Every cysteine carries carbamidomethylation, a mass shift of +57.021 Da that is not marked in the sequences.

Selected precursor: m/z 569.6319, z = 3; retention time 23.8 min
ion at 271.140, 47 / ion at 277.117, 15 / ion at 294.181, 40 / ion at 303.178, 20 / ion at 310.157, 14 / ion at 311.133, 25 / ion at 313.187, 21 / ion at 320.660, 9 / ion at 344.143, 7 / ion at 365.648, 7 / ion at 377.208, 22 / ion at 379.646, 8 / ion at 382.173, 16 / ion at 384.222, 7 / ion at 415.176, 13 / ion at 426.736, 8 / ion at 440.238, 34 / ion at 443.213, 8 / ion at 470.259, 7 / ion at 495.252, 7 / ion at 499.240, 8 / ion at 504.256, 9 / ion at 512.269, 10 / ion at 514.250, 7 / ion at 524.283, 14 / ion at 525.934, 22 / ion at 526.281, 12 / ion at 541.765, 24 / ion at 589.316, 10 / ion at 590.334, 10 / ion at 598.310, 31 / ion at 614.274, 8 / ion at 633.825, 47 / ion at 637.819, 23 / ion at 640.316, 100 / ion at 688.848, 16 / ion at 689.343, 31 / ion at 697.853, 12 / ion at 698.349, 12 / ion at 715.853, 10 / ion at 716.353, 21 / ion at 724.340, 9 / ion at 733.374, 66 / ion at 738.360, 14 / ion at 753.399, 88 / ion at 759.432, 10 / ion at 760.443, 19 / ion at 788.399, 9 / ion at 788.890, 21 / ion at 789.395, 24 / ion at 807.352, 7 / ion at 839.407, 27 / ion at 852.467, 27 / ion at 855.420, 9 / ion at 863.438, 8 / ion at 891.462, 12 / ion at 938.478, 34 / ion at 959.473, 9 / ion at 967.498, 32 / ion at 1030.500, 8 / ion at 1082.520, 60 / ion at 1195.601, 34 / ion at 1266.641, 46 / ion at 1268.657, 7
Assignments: 303.178 is y2 +QR, 440.238 is y3 +H, 640.316 is y5 +AE, 320.660 is y5++, 753.399 is y6 +L, 377.208 is y6++, 852.467 is y7 +V, 426.736 is y7++, 967.498 is y8 +D, 1082.520 is y9 +D, 541.765 is y9++, 1195.601 is y10 +L, 598.310 is y10++, 1266.641 is y11 +A, 633.825 is y11++, 697.853 is y12++ +Q, 733.374 is y13++ +A, 313.187 is b3 +LQA, 855.420 is b8, 688.848 is y12-H2O++, 689.343 is y12-NH3++, 788.399 is y14-H2O++, 788.890 is y14-NH3++, 495.252 is b5-NH3, 271.140 is AQA internal, 344.143 is LDD internal, 384.222 is AQAL internal, 443.213 is LDDV internal, 698.349 is y12++ 13C, 789.395 is y14-NH3++ 13C
Candidates:
* LQAQALDDVLAEHQR [99%]
Formula: C72H119N23O25
Explained intensity: 65%
Measured neutral mass: 1705.874 Da
Order taken from the database: L1-Q2, A11-E12, Q14-R15

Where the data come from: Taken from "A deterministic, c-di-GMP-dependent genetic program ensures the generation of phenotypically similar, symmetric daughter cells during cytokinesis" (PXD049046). The biological material was derived from Myxococcus xanthus. Sample conditions: material: cells; treatment: biotin 100 µM and cephalexin 35 µg/ml; time: 4 h; medium: 1% CTT liquid medium; extract: streptavidin enrichment of biotinylated proteins, on-bead tryptic digest. Cleaved with trypsin. Tandem mass spectra were obtained on Orbitrap Exploris 480 by means of HCD fragmentation.